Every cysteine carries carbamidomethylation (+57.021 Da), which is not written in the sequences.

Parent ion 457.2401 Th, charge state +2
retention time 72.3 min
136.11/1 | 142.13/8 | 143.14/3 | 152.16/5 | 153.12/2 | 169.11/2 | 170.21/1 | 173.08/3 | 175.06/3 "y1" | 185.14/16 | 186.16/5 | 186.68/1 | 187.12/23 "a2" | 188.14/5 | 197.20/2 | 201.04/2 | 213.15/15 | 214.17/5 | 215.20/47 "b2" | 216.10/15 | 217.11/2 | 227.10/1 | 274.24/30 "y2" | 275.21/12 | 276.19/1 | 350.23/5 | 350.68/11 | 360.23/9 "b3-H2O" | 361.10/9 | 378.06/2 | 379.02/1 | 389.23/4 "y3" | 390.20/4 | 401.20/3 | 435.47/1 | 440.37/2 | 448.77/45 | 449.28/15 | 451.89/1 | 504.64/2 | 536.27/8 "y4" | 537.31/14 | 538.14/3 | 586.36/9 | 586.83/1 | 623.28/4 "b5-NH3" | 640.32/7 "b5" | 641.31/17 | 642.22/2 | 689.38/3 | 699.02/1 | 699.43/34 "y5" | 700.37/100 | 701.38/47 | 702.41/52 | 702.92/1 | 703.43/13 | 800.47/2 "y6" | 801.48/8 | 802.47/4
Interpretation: LTYFDVR
Estimated confidence: 0.99
Modified residues: none
Chemical formula: C43H64N10O12
Theoretical neutral mass: 912.4705 Da
Precursor mass error: -5.3 ppm
Cleavages seen: 6 of 6
Observed mass: 912.466 Da

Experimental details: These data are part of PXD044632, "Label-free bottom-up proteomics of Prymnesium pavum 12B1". Sample: Prymnesium parvum. Sample conditions: strain: 12B1; material: lyophilized cell pellet; extract: tryptic peptides (urea/SDS lysate). Proteolysis: trypsin. Run on Orbitrap Fusion, fragmented with CID. MS2 resolution: low (0.5 m/z tolerance).